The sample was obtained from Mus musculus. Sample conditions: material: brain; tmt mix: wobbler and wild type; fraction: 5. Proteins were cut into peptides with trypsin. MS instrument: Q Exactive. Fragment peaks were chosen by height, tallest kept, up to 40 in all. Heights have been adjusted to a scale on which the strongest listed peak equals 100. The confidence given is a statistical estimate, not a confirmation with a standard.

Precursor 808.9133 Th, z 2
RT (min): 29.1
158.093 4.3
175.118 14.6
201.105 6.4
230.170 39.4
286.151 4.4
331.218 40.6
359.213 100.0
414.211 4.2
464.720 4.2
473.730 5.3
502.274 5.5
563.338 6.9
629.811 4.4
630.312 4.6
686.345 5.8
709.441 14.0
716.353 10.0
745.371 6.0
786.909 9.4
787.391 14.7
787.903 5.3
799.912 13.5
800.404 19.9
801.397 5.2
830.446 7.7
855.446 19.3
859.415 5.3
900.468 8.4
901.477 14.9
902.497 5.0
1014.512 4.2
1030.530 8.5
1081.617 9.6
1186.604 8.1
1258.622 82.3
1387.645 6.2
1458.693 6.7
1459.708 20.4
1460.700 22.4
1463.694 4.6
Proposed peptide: [TMT6plex]-EPMEALNTAQGAR - 99%
Precursor mass error: -4.4 ppm; Bonds covered: 9 of 12
Fragment matches:
175.118	y1
502.274	y5
830.446	y8
901.477	y9
1030.530	y10
1258.622	y12
629.811	y12^2+
359.213	b1
716.353	b4
787.391	b5
900.468	b6
1014.512	b7
1186.604	b9
158.093	y1-NH3
286.151	y3-NH3
414.211	y4-NH3
331.218	a1
799.912	precursor-H2O^2+
800.404	precursor-NH3^2+
230.170	tag ion
630.312	y12^2+ isotope